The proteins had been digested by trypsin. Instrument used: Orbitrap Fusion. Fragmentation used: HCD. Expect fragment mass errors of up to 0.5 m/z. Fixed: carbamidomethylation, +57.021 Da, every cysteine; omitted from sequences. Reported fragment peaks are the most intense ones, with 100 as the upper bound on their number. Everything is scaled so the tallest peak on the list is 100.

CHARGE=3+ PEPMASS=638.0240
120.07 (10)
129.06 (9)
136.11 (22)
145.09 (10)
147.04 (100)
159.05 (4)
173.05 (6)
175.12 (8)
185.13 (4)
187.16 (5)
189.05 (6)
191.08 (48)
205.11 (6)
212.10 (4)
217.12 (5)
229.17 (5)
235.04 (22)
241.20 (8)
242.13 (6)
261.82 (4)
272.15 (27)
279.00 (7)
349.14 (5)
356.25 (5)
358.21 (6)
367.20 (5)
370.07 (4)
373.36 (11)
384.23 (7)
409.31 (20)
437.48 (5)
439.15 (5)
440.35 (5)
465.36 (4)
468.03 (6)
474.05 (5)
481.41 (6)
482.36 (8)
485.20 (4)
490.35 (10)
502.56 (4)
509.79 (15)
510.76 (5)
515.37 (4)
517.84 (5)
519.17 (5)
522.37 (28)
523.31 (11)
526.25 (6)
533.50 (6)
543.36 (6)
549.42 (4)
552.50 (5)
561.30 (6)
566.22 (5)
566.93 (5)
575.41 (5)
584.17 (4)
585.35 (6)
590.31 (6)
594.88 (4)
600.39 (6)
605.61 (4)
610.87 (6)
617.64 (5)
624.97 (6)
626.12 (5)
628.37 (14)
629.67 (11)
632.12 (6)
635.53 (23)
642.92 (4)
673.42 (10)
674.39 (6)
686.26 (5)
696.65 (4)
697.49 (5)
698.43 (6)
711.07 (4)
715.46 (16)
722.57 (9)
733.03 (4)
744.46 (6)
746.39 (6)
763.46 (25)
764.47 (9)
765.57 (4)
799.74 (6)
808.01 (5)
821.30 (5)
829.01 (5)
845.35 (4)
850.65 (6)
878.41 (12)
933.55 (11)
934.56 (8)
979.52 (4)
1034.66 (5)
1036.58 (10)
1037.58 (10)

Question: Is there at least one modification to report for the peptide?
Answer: No, none to report.

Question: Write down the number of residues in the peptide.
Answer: Its length is 17 residues.

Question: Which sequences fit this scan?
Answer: GRVAPFSYTGLQILHPR
Estimated confidence: high

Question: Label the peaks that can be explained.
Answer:
m/z 175.12: y1+
m/z 272.15: y2+
m/z 409.31: y3+
m/z 522.37: y4+
m/z 635.53: y5+
m/z 763.46: y6+
m/z 933.55: y8+
m/z 1034.66: y9+
m/z 517.84: y9++
m/z 642.92: y11++
m/z 384.23: b4+
m/z 628.37: b6+
m/z 715.46: b7+
m/z 878.41: b8+
m/z 979.52: b9+
m/z 490.35: b9++
m/z 1036.58: b10+
m/z 367.20: b4-NH3+
m/z 698.43: b7-NH3+
m/z 120.07: imm F
m/z 136.11: imm Y
m/z 523.31: y4+ M+1
m/z 764.47: y6+ M+1
m/z 934.56: y8+ M+1

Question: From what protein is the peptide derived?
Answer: Nucleotidyltransferase family protein (N4G62_06195, A0ABU5LNX2, Sphingomonas sanguinis), residues 182 to 198.

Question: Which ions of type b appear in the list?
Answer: b4, b6, b7, b8, b9 and b10.

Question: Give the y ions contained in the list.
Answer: y1, y2, y3, y4, y5, y6, y8, y9 and y11.